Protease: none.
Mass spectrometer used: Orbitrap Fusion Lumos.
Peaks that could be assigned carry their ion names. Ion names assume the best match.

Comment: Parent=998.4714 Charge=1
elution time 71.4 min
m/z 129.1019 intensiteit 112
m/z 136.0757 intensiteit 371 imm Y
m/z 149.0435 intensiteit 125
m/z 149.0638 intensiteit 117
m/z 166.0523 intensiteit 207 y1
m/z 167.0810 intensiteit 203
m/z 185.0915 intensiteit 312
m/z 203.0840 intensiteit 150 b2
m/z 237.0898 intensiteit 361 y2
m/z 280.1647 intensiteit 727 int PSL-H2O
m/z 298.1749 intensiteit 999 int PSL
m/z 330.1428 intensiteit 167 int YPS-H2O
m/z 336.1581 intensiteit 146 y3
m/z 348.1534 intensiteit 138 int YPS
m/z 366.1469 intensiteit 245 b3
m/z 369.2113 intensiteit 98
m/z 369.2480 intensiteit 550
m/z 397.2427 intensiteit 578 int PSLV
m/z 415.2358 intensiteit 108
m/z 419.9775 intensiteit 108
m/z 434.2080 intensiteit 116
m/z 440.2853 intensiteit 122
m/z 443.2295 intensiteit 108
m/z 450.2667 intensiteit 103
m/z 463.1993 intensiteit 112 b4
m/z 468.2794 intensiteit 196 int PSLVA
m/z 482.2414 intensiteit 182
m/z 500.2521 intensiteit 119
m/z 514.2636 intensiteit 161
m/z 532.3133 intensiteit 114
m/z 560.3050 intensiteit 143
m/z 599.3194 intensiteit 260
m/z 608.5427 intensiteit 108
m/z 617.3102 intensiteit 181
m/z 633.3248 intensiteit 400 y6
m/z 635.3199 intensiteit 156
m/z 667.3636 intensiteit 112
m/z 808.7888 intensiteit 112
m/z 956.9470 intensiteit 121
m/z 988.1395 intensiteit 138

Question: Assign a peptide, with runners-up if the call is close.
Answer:
  MAYPSLVAM[Oxidation] [99%]

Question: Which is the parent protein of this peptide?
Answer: Immunoglobulin-binding protein 1 (IGBP1, P78318, Homo sapiens), residues 143 to 151.

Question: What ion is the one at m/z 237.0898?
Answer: For m/z 237.0898, the assignment is y2: the last 2 residues (AM), charge 1+.